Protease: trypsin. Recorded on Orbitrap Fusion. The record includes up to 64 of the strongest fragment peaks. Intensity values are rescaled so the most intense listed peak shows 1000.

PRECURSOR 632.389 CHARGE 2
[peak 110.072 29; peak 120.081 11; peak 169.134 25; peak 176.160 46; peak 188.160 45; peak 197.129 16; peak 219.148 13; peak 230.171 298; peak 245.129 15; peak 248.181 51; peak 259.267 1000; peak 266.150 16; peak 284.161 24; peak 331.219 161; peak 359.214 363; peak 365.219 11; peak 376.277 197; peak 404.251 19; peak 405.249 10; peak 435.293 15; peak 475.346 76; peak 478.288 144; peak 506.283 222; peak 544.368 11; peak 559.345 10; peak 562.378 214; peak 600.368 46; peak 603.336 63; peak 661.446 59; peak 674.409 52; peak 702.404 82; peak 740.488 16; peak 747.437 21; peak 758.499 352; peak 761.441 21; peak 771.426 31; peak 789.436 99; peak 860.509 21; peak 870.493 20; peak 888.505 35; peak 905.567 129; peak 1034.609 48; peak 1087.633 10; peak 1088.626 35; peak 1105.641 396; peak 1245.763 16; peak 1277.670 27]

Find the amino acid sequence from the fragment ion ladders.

Given a precursor m/z of 632.389 and a charge of 2+, the neutral mass equals 1262.763 Da.

Reading the y ions from the C-terminus, with water plus a proton (19.018) as the start:
y1 376.277: +357.259 = K(+229.16)
y2 475.346: +99.069 = V
y3 562.378: +87.032 = S
y4 661.446: +99.068 = V
y5 758.499: +97.053 = P
y6 905.567: +147.068 = F
Final y -> MH+: 358.20 = E with the terminal +229.16

The b ions, taken from the N-terminus, build up from a proton (1.007):
b1 359.214: +358.207 = E with the terminal +229.16
b2 506.283: +147.069 = F
b3 603.336: +97.053 = P
b4 702.404: +99.068 = V
b5 789.436: +87.032 = S
b6 888.505: +99.069 = V
Taking water and the last b ion from MH+ leaves 357.26 = K(+229.16)

The peptide matched here is [+229.1629]-EFPVSVK[+229.1629]; its mass is calculated as 1262.764 Da.

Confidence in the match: very high, 99%
Ion assignments:
376.277  y1
475.346  y2
562.378  y3
661.446  y4
758.499  y5
905.567  y6
359.214  b1
506.283  b2
603.336  b3
702.404  b4
789.436  b5
888.505  b6
544.368  y3-H2O
740.488  y5-H2O
771.426  b5-H2O
870.493  b6-H2O
331.219  a1
478.288  a2
674.409  a4
761.441  a5
860.509  a6
169.134  int(PV-CO)
197.129  int(PV)
245.129  int(FP)
266.150  int(PVS-H2O)
284.161  int(PVS)
120.081  immonium F
230.171  whole tag